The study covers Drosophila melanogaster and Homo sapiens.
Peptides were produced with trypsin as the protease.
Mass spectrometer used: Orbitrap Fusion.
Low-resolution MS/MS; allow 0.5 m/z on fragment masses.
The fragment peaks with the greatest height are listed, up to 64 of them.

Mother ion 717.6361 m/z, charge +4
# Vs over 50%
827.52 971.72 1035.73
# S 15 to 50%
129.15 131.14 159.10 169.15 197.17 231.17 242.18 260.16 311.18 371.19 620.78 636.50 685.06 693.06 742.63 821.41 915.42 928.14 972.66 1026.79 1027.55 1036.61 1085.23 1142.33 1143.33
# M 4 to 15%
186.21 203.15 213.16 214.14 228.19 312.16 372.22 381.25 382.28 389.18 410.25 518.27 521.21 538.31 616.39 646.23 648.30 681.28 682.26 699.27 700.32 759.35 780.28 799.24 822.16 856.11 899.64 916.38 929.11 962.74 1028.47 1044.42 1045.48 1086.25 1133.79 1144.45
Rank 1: SATEPVNVQSGSNLVIKVEGVLQHFSK - 99%
Modified residues: none
Formula: C126H207N35O41
Calculated monoisotopic mass: 2866.5189 Da
Backbone bonds with an ion: 16 of 26
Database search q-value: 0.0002
From protein: Integrator complex subunit 7 (defl, Q9VT41)
Taxon: Drosophila melanogaster
Residues the ladder does not order: S1-A2, P5-V6, N13-V18, G20-V21, F25-K27
Ion assignments: 827.52 is y23+++ | 971.72 is y18++ | 1035.73 is y19++ | 928.14 is y17++ | 131.14 is a2+ | 1142.33 is y21++ | 242.18 is b3-H2O+ | 159.10 is b2+ | 371.19 is b4-H2O+ | 693.06 is b14++ or y12++ | 742.63 is y13++ or b15++ | 1085.23 is y20++ | 260.16 is b3+ | 636.50 is b13++ or y11++ | 129.15 is y1-H2O+ | 915.42 is y8+ | 899.64 is y16++ | 681.28 is b7-H2O+ | 1044.42 is y9+ | 518.27 is y4+ | 799.24 is y14++ or b16++ | 699.27 is b7+ | 962.74 is y18-H2O++ | 759.35 is y6+ | 381.25 is y3+ | 856.11 is y15++ | 916.38 is y8+ iso1 | 389.18 is b4+ | 646.23 is y5+ | 1045.48 is y9+ iso1 | 372.22 is b4-H2O+ iso1 | 780.28 is b8-H2O+ | 648.30 is y18+++